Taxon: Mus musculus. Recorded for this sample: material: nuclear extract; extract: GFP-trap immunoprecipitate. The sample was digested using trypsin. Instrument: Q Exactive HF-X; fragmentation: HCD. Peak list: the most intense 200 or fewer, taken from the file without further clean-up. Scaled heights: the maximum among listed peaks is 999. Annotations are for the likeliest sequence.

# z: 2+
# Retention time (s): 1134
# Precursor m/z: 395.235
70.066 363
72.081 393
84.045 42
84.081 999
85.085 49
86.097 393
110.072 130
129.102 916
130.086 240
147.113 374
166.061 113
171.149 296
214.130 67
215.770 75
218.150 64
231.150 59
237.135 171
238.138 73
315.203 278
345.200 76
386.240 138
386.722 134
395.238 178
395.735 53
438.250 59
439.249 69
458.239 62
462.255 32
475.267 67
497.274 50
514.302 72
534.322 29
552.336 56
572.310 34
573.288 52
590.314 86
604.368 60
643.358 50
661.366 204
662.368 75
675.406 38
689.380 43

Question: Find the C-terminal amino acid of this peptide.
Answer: K, that is, lysine.

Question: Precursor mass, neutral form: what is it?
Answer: Multiplying (m/z − 1.00728) by 2 gives a neutral mass of 788.455 Da.

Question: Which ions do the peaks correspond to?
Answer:
imm(P): 70.066
imm(Q-17): 84.045
imm(K-17): 84.081
imm(K-17) 13C: 85.085
y1-18: 129.102
y1-17: 130.086
y1: 147.113
y2: 218.150
y3: 315.203
y4: 386.240
prec-17^2: 386.722
b4-17: 458.239
b4: 475.267
y5-17: 497.274
y5: 514.302
b6: 643.358
y6: 661.366
y6 13C: 662.368

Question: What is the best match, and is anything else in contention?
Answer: KFQAPAK (0.99)

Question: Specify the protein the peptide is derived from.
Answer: LIM domain and actin-binding protein 1 (Lima1, Q9ERG0), residues 379 to 385.

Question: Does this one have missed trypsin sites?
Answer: 1, C-terminal to K1.

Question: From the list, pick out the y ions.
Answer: y1, y2, y3, y4, y5 and y6.